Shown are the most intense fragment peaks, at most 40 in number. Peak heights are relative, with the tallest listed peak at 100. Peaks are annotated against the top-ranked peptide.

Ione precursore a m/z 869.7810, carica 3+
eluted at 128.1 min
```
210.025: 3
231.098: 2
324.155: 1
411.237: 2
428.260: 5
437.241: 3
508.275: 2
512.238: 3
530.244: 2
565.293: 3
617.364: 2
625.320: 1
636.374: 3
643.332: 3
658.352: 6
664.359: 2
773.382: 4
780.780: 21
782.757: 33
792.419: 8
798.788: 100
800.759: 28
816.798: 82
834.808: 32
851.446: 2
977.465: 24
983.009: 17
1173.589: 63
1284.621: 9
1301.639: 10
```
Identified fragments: 428.260 is y4 | 658.352 is y6 +TE | 773.382 is y7 +D | 977.465 is y9 +GF | 1173.589 is y11 +PV | 1301.639 is y12 +Q | 983.009 is y19^2 | 231.098 is b2 +TE | 530.244 is b5 +LAD | 643.332 is b6 +L | 411.237 is y4-17 | 1284.621 is y12-17 | 512.238 is b5-18 | 625.320 is b6-18 | 324.155 is int. PPE | 437.241 is int. LPPE | 508.275 is int. PPELA
Proposed sequence: TELADLPPELAGVQPVGFDTEPGVR
Match confidence: high
Alternative assignments: none close
Modifications: none | Bond coverage: 9 of 24 | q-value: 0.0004 | Protein match: AB hydrolase-1 domain-containing protein (CHLRE_12g540550v5, A0A2K3D6X9) | Species: Chlamydomonas reinhardtii | Order taken from the database: T1-E2, L3-D5, P7-V13, P15-V16, G17-F18, T20-E21, P22-R25

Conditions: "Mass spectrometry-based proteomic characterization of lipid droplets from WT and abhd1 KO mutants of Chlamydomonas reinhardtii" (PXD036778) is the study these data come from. The origin of the sample is Chlamydomonas reinhardtii. Sample details: material: isolated lipid droplets; treatment: nitrogen starvation; genotype: wild type. Proteolytic enzyme: trypsin. Source instrument: Q Exactive HF.